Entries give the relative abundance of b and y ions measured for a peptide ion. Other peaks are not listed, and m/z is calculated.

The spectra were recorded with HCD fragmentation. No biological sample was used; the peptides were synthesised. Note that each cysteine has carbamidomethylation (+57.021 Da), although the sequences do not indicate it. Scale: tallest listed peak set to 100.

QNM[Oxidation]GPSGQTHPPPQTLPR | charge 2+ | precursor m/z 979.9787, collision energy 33
175.119,3 y1
243.109,2 b2
272.172,8 y2
385.256,2 y3
711.415,5 y6
756.900,2 y14^2
785.410,4 y15^2
808.468,18 y7
905.520,100 y8
1042.579,12 y9
1054.437,3 b10
1143.627,8 y10
1328.707,3 y12
1415.739,3 y13
1512.792,3 y14

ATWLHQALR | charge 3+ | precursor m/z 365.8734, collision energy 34
173.092,14 b2
175.119,78 y1
288.203,38 y2
312.682,67 y5^2
359.240,35 y3
369.224,10 y6^2
487.299,100 y4
624.358,85 y5
737.442,49 y6

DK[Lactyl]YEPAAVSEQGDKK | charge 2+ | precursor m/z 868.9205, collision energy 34
147.113,27 y1
275.208,13 y2
316.150,90 b2
479.214,50 b3
565.296,11 y11^2
575.315,10 y5
791.389,23 y7
890.458,9 y8
961.495,13 y9
1032.532,9 y10
1129.585,100 y11
1258.627,14 y12
1421.691,23 y13

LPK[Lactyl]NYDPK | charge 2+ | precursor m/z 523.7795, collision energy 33
147.113,17 y1
211.144,4 b2
244.166,100 y2
263.155,1 b4^2
359.193,1 y3
411.260,12 b3
418.711,1 y6^2
467.237,9 y7^2
522.256,1 y4
525.303,5 b4
636.299,3 y5
688.366,2 b5
803.393,27 b6
836.415,7 y6
933.468,9 y7

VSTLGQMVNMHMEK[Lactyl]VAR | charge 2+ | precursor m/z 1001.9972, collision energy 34
175.119,34 y1
187.108,6 b2
246.156,18 y2
288.155,16 b3
345.224,13 y3
401.239,12 b4
458.261,4 b5
545.341,20 y4
586.320,5 b6
594.287,6 y9^2
643.821,7 y10^2
674.383,20 y5
709.341,7 y11^2
717.360,10 b7
801.881,14 y13^2
805.424,36 y6
858.423,12 y14^2
908.947,7 y15^2
942.483,59 y7
952.463,8 y16^2
1073.523,36 y8
1187.566,100 y9
1286.634,62 y10
1417.675,63 y11
1545.733,15 y12
1602.755,54 y13
1715.839,7 y14

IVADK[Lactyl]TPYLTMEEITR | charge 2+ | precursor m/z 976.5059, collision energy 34
175.119,9 y1
213.160,19 b2
276.167,3 y2
284.197,3 b3
389.251,5 y3
399.224,3 b4
518.293,7 y4
599.340,2 b5
626.816,1 y10^2
647.336,4 y5
700.388,1 b6
778.376,6 y6
879.424,15 y7
992.508,11 y8
1155.571,6 y9
1252.624,100 y10
1353.672,21 y11
1553.788,5 y12
1668.815,4 y13
1739.852,5 y14

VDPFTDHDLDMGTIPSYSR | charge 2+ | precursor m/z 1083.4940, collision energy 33
175.119,18 y1
215.103,3 b2
262.151,6 y2
312.155,5 b3
425.214,3 y3
512.246,6 y4
609.299,87 y5
722.383,10 y6
746.348,15 y13^2
803.862,3 y14^2
823.431,7 y7
854.386,10 y15^2
880.452,26 y8
927.384,5 b8
927.920,8 y16^2
976.446,100 y17^2
1011.493,54 y9
1033.960,7 y18^2
1040.468,5 b9
1126.520,30 y10
1155.495,7 b10
1239.604,35 y11
1343.557,9 b12
1354.631,42 y12
1444.605,5 b13
1491.690,26 y13
1606.717,16 y14
1707.764,13 y15
1854.833,4 y16

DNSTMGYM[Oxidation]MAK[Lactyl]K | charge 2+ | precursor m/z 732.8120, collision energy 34
147.113,29 y1
230.077,84 b2
317.109,15 b3
347.229,64 y2
418.157,4 b4
418.266,34 y3
430.206,3 y6^2
524.237,6 y8^2
549.307,36 y4
696.342,32 y5
859.405,21 y6
916.427,100 y7
1047.467,47 y8
1148.515,23 y9
1235.547,14 y10

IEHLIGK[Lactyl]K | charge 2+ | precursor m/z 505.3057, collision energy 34
147.113,28 y1
243.134,10 b2
347.229,15 y2
380.193,51 b3
384.242,100 y6^2
404.250,47 y3
448.764,15 y7^2
493.277,19 b4
517.334,69 y4
606.361,5 b5
630.419,59 y5
663.382,5 b6
767.477,45 y6
863.499,3 b7
896.520,14 y7

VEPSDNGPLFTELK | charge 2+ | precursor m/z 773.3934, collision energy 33
147.113,70 y1
229.118,60 b2
260.197,66 y2
326.171,7 b3
389.239,12 y3
490.287,57 y4
637.356,47 y5
659.338,100 y12^2
847.492,60 y7
904.514,81 y8
1018.557,46 y9
1133.584,72 y10
1220.616,95 y11
1317.668,83 y12

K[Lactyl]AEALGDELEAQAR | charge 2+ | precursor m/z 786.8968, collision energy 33
175.119,16 y1
246.156,4 y2
272.160,34 b2
374.215,4 y3
401.203,47 b3
445.252,15 y4
466.228,4 y8^2
472.240,16 b4
574.294,9 y5
585.324,3 b5
687.378,11 y6
757.373,2 b7
816.421,19 y7
931.448,15 y8
988.469,100 y9
1101.553,47 y10
1172.591,36 y11
1301.633,39 y12
1372.670,16 y13

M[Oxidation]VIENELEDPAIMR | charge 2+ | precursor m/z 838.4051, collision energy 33
175.119,12 y1
247.111,30 b2
306.159,7 y2
360.195,25 b3
419.243,2 y3
489.238,3 b4
490.281,1 y4
587.333,100 y5
702.360,9 y6
732.323,3 b6
831.403,14 y7
944.487,15 y8
1073.530,10 y9
1187.573,18 y10
1316.615,25 y11
1429.699,14 y12

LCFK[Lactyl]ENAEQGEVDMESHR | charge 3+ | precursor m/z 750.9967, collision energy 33
175.119,42 y1
312.178,15 y2
330.150,3 y5^2
387.664,3 y6^2
399.210,39 y3
437.198,6 y7^2
528.253,30 y4
530.230,7 y9^2
621.307,6 b4
658.780,5 y11^2
659.293,63 y5
689.801,5 b11^2
694.299,4 y12^2
751.320,25 y13^2
774.320,84 y6
815.842,9 y14^2
873.388,55 y7
915.900,6 y15^2
989.434,10 y16^2
1002.431,25 y8
1059.452,100 y9
1187.511,40 y10
1316.554,18 y11
1387.591,9 y12
1501.634,12 y13
1630.676,9 y14

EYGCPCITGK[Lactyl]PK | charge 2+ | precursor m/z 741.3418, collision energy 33
147.113,40 y1
244.166,100 y2
293.113,30 b2
444.282,19 y3
501.303,37 y4
602.351,74 y5
715.435,48 y6
875.466,21 y7